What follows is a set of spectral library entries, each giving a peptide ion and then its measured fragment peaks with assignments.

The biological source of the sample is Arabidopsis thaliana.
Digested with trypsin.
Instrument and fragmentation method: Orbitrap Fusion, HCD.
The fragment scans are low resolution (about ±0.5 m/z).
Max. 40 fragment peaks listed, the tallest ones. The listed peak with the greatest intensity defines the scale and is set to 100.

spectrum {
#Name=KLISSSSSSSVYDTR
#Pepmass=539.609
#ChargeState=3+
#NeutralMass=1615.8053
136.0 13 imm(Y)
147.0 4
157.0 7 y1-18
159.0 9
175.0 13 y1
197.2 4
244.0 4
259.1 5 y2-17
276.1 100 y2
277.0 13
277.7 4 y4(2+)
279.0 4
355.1 10 b3
391.1 15 y3
424.1 4
442.5 9
465.0 5
511.3 4 b5-18
529.2 7 b5
553.7 5
554.2 59 y4
555.2 15 y4 M+1
598.4 6 b6-18
616.3 9 b6
653.3 21 y5
654.3 5 y5 M+1
685.2 7
703.4 10 b7
740.3 26 y6
741.2 5 y6 M+1
772.4 7 b8-18
790.2 5 b8
791.2 7
827.4 12 y7
828.4 4 y7 M+1
859.3 5
946.5 10 b10-18
947.6 4 b10-18 M+1
964.3 5
965.6 4
}
P(correct): 99%